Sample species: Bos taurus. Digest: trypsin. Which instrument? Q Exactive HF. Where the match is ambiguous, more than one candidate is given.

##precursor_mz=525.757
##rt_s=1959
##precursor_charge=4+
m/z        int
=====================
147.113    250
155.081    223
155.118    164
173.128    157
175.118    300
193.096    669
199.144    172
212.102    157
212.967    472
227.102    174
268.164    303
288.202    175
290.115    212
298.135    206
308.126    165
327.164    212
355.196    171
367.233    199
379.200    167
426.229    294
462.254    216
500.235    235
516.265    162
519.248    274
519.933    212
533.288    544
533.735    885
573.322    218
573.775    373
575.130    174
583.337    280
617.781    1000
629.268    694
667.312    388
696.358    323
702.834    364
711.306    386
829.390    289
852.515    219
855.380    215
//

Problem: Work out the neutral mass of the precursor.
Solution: Neutral mass = 4 × (m/z − 1.00728) = 2098.999 Da.

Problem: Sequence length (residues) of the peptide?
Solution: Residue count: 19.

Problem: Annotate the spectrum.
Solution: 147.113 y1, 462.254 y4, 533.288 y5, 696.358 y6, 155.081 b2, 855.380 b7, 533.735 b9++, 617.781 b11++, 667.312 b12++, 702.834 b13++, 516.265 y5-NH3, 268.164 PAV internal

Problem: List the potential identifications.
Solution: {"GPYREDHPNPAVAYASEVK": 0.99}

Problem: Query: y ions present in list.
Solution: y1, y4, y5 and y6.